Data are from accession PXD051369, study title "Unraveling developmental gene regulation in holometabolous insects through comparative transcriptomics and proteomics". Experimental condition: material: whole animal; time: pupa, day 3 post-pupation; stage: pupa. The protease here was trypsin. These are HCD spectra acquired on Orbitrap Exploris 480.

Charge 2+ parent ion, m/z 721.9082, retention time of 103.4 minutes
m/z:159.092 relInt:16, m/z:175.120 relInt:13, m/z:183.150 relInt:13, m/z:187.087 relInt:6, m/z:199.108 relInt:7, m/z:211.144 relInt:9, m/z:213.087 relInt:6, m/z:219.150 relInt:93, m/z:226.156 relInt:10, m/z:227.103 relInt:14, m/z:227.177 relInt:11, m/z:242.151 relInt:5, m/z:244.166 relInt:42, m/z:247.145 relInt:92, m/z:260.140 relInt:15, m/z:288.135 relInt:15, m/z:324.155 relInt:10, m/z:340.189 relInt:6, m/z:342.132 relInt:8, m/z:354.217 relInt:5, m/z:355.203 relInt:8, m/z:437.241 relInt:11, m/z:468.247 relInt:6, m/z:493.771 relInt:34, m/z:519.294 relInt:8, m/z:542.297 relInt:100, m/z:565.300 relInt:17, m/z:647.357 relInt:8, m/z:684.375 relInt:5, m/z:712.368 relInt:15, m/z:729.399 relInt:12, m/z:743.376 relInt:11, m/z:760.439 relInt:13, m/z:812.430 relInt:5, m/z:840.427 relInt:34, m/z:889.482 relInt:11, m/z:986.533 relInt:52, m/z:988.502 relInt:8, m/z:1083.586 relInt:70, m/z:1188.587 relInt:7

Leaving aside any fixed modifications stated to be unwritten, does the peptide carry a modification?
No modification to report.

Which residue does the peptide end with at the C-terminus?
Residue: lysine (K).

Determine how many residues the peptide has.
Residue count: 12.

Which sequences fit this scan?
- VFLPPELQFQPK (prob. 0.99)

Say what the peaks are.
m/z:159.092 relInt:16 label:?, m/z:175.120 relInt:13 label:?, m/z:183.150 relInt:13 label:internal-LP-CO, m/z:187.087 relInt:6 label:?, m/z:199.108 relInt:7 label:internal-PE-CO, m/z:211.144 relInt:9 label:internal-LP, m/z:213.087 relInt:6 label:?, m/z:219.150 relInt:93 label:a2, m/z:226.156 relInt:10 label:y2-H2O, m/z:227.103 relInt:14 label:internal-PE, m/z:227.177 relInt:11 label:?, m/z:242.151 relInt:5 label:internal-LQ, m/z:244.166 relInt:42 label:y2, m/z:247.145 relInt:92 label:b2, m/z:260.140 relInt:15 label:?, m/z:288.135 relInt:15 label:?, m/z:324.155 relInt:10 label:internal-PPE, m/z:340.189 relInt:6 label:internal-PEL, m/z:342.132 relInt:8 label:?, m/z:354.217 relInt:5 label:y3-H2O, m/z:355.203 relInt:8 label:?, m/z:437.241 relInt:11 label:internal-LPPE, m/z:468.247 relInt:6 label:internal-PELQ, m/z:493.771 relInt:34 label:y8^2+, m/z:519.294 relInt:8 label:y4, m/z:542.297 relInt:100 label:y9^2+, m/z:565.300 relInt:17 label:internal-PPELQ, m/z:647.357 relInt:8 label:y5, m/z:684.375 relInt:5 label:?, m/z:712.368 relInt:15 label:internal-PPELQF, m/z:729.399 relInt:12 label:?, m/z:743.376 relInt:11 label:internal-PELQFQ, m/z:760.439 relInt:13 label:y6, m/z:812.430 relInt:5 label:?, m/z:840.427 relInt:34 label:?, m/z:889.482 relInt:11 label:y7, m/z:986.533 relInt:52 label:y8, m/z:988.502 relInt:8 label:?, m/z:1083.586 relInt:70 label:y9, m/z:1188.587 relInt:7 label:?

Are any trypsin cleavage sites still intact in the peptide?
Zero missed sites.